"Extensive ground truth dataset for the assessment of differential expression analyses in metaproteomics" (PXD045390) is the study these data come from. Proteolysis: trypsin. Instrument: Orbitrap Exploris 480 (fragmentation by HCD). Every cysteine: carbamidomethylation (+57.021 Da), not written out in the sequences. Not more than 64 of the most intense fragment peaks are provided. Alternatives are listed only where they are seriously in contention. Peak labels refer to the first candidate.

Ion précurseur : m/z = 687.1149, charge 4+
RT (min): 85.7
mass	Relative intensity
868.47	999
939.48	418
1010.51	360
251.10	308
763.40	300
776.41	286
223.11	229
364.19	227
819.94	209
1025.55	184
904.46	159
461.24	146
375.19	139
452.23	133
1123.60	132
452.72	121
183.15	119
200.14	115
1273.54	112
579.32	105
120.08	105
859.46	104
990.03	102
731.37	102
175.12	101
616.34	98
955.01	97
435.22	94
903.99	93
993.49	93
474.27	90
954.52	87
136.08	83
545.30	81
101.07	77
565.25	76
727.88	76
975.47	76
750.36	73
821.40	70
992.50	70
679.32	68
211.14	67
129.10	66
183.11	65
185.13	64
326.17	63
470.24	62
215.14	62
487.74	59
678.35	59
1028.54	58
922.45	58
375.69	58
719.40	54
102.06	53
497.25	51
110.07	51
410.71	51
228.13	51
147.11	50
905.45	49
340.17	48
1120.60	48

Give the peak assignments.
101.07 -> a1; 102.06 -> imm E; 110.07 -> imm H; 175.12 -> y1; 183.15 -> internal PL-CO; 185.13 -> internal IA; 200.14 -> a2; 211.14 -> internal PL; 228.13 -> b2; 340.17 -> b6-NH3++; 375.19 -> y3; 375.69 -> b7-NH3++; 410.71 -> b8-H2O++; 461.24 -> b9-H2O++; 470.24 -> b9++; 474.27 -> y4; 497.25 -> b10-NH3++; 545.30 -> y5; 565.25 -> b5-H2O; 579.32 -> y16+++; 616.34 -> y6; 678.35 -> b6-H2O; 679.32 -> b6-NH3; 727.88 -> y13++; 731.37 -> y7; 750.36 -> b7-NH3; 763.40 -> y14++; 819.94 -> y15++; 821.40 -> b8-NH3; 859.46 -> y16-H2O++; 868.47 -> y16++; 903.99 -> y17++; 922.45 -> b9-NH3; 939.48 -> b9; 954.52 -> y18++; 990.03 -> y19++; 992.50 -> b10-H2O; 993.49 -> b10-NH3; 1010.51 -> b10; 1025.55 -> y20++

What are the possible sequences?
QVAM(+15.99)HIAATAPLAIRPEEVDAAVAER
How sure: confident
Apparently also in the isolation window: SYLAYGSVLSDAK, 2+, precursor 687.35. Ions: 147.11 -> y1; 251.10 -> b2; 364.19 -> b3; 435.22 -> b4; 776.41 -> y8; 1123.60 -> y11